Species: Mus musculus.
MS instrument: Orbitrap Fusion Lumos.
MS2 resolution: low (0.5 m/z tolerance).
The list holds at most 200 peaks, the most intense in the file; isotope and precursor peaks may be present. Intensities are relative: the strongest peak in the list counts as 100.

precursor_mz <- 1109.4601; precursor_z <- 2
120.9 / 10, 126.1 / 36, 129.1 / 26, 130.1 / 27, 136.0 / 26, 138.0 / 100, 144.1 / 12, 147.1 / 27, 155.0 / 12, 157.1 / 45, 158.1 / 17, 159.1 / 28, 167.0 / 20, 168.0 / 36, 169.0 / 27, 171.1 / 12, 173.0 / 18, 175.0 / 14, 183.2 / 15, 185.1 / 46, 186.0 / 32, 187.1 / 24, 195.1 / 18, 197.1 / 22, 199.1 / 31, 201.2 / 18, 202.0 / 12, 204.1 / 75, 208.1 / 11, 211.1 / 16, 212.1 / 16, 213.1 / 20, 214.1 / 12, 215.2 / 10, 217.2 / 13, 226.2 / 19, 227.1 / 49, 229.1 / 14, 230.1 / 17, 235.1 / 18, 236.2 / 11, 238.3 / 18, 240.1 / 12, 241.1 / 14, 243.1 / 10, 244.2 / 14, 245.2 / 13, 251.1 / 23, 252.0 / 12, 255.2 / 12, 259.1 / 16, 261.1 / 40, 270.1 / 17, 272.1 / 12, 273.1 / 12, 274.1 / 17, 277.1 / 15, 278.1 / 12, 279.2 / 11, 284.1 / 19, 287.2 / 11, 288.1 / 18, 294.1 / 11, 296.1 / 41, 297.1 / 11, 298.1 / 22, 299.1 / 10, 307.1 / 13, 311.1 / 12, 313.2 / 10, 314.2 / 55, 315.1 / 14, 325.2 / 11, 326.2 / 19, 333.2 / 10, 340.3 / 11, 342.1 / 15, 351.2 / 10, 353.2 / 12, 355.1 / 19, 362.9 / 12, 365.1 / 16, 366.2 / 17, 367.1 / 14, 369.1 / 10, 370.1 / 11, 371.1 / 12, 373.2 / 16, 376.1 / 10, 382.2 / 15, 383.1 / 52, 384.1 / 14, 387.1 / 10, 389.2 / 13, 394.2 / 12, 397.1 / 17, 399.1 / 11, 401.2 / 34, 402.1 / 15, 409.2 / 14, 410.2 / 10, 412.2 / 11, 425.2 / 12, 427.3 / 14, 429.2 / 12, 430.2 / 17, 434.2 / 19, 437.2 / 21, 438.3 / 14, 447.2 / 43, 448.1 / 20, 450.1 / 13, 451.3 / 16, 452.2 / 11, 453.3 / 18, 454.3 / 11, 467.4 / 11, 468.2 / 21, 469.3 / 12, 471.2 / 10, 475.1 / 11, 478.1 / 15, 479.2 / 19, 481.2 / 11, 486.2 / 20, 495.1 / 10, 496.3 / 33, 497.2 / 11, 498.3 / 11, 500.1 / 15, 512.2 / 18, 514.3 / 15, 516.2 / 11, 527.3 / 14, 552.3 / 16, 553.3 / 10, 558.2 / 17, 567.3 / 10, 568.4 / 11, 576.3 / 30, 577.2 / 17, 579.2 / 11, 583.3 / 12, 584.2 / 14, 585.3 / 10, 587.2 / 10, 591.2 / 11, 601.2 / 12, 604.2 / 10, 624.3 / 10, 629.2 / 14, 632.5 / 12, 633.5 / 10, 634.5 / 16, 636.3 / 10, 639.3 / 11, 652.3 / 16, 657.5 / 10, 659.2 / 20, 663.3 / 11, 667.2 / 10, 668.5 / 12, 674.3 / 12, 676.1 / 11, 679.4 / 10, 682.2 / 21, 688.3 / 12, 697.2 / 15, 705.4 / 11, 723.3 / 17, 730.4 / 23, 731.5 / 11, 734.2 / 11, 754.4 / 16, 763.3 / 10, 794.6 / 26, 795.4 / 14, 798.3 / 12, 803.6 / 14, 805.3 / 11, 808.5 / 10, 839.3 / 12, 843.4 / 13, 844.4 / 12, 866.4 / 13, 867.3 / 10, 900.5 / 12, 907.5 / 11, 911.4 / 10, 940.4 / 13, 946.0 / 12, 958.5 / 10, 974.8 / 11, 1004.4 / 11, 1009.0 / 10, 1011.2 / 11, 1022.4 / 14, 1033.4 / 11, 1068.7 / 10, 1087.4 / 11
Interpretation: SPESLSS[Phospho]PAMEDLAM[Oxidation]EWGGK, probability 80% or SPESLS[Phospho]SPAMEDLAM[Oxidation]EWGGK, probability 15%
From protein: Microtubule-associated protein 1A (Map1a, Q9QYR6)
Position in protein: 1310-1329
Measured neutral mass: 2216.906 Da
Fragment annotation, taking the likeliest candidate:
ion	m/z
y1-H2O	129.1
y1	147.1
a2	157.1
imm. W	159.1
b2-H2O	167.0
b2	185.1
y2	204.1
y3-H2O	243.1
y3	261.1
b3-H2O	296.1
b3	314.2
b4-H2O	383.1
b4-H2O isotope	384.1
b4	401.2
y4-H2O	429.2
y4	447.2
a5	486.2
b5-H2O	496.3
b5-H2O isotope	497.2
b5	514.3
y5	576.3
b6	601.2
y6	723.3
y8	907.5
y9	1022.4